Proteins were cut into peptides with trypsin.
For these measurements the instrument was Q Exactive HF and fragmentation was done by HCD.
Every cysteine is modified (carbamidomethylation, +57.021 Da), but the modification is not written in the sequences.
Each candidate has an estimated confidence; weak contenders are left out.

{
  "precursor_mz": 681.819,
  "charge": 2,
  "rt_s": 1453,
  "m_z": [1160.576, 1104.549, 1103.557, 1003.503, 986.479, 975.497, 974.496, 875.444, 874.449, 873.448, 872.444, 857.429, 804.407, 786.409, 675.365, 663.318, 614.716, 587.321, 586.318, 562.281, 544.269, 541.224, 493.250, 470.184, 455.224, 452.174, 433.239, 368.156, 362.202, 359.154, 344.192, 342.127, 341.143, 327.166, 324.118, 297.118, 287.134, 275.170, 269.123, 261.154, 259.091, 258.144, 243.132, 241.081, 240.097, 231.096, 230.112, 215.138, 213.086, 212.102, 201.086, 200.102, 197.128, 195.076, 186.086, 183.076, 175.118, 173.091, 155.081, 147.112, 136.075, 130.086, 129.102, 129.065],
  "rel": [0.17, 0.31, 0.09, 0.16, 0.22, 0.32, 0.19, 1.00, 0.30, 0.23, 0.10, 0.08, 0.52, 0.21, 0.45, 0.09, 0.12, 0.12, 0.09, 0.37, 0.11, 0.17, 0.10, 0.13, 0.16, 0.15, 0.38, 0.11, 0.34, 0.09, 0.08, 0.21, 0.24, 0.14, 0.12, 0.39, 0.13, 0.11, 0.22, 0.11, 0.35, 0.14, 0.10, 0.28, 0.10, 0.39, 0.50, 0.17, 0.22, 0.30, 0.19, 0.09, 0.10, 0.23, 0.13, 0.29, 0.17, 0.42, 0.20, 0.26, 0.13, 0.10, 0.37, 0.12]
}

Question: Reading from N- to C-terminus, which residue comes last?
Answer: That is lysine (K).

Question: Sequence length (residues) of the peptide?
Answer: A total of 12 residues.

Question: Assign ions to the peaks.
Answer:
147.112: y1 +K
275.170: y2 +Q
362.202: y3 +S
433.239: y4 +A
562.281: y5 +E
675.365: y6 +L
804.407: y7 +E
875.444: y8 +A
1003.503: y9 +Q
1104.549: y10 +T
259.091: b2 +EE
129.102: y1-18
130.086: y1-17
258.144: y2-17
344.192: y3-18
544.269: y5-18
857.429: y8-18
986.479: y9-17
493.250: y9-18^2+
241.081: b2-18
342.127: b3-18
470.184: b4-18
541.224: b5-18
231.096: a2
173.091: internal AE-28
183.076: internal AE-18
200.102: internal QA
201.086: internal AE
212.102: internal TQ-18
215.138: internal EL-28
230.112: internal TQ
243.132: internal EL
269.123: internal ASQ-18
287.134: internal ASQ
341.143: internal ETQ-18
359.154: internal ETQ

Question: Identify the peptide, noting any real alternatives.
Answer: EETQAELEASQK
Estimated confidence: firm

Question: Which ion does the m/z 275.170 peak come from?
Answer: The peak at m/z 275.170 belongs to y2, i.e. the last 2 residues (QK), charge 1+.

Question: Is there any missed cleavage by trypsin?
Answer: No, none.